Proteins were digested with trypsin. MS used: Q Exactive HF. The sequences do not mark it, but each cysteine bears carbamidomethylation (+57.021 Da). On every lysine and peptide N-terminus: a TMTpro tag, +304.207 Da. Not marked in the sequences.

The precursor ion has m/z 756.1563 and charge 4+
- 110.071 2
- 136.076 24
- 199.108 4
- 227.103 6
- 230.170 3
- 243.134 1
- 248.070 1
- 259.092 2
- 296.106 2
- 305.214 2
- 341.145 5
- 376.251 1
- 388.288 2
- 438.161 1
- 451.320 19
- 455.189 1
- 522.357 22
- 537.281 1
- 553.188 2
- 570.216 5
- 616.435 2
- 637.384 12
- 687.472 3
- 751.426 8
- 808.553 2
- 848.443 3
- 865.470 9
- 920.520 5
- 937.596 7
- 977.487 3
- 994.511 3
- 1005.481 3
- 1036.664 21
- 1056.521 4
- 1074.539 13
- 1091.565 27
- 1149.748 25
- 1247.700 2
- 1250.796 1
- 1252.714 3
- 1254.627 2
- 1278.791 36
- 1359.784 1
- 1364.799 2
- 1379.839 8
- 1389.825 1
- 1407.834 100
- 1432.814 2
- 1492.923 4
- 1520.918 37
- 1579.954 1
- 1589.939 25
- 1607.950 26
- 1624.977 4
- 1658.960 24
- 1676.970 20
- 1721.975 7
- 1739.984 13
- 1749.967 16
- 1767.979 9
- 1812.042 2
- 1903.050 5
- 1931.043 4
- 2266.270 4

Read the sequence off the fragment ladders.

Since the precursor at m/z 756.1563 has charge 4+, its neutral mass is 3020.596 Da.

Series: y; read from: C-terminus; start: water plus a proton (19.018):
y1 451.320: +432.302 = K(+304.21)
y2 522.357: +71.037 = A
y3 637.384: +115.027 = D
y4 751.426: +114.042 = N
y5 865.470: +114.044 = N
y6 994.511: +129.041 = E
y7 1091.565: +97.054 = P
y8 1254.627: +163.062 = Y
Remainder from the last y ion to MH+: 1766.98 = a stretch that the mass alone does not identify

b ladder, read from the N-terminal end, beginning with a proton (1.007):
b1 376.251: +375.244 = A with the terminal +304.21
b2 808.553: +432.302 = K(+304.21)
b3 937.596: +129.043 = E
b4 1036.664: +99.068 = V
b5 1149.748: +113.084 = L/I
b6 1278.791: +129.043 = E
b7 1407.834: +129.043 = E
b8 1520.918: +113.084 = L/I
b9 1607.950: +87.032 = S
b10 1767.979: +160.029 = C(+57.02)
b11 1931.043: +163.064 = Y

Peptide match AKEVLEEISCYPENNDAK; calc. mass 3020.595 Da. The steps do not tell L from I, so the letters chosen there are not shown by the ladders.

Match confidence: very strong, 99%
Assignments: Imm-Y (136.076); PE-CO internal (199.108); PE internal (227.103); LE internal (243.134); SC internal (248.070); EE internal (259.092); whole tag (305.214); PEN internal (341.145); b1 (376.251); y1 (451.320); PENN internal (455.189); y2 (522.357); y7-H2O++ (537.281); PENND internal (570.216); y3 (637.384); y4 (751.426); b2 (808.553); y5-NH3 (848.443); y5 (865.470); b3 (937.596); y6-NH3 (977.487); y6 (994.511); b4 (1036.664); y7-NH3 (1074.539); y7 (1091.565); b5 (1149.748); a6 (1250.796); y8 (1254.627); b6 (1278.791); a7 (1379.839); b7-H2O (1389.825); b7 (1407.834); a8 (1492.923); b8 (1520.918); a9 (1579.954); b9-H2O (1589.939); b9 (1607.950); a10 (1739.984); b10-H2O (1749.967); b10 (1767.979); a11 (1903.050); b11 (1931.043)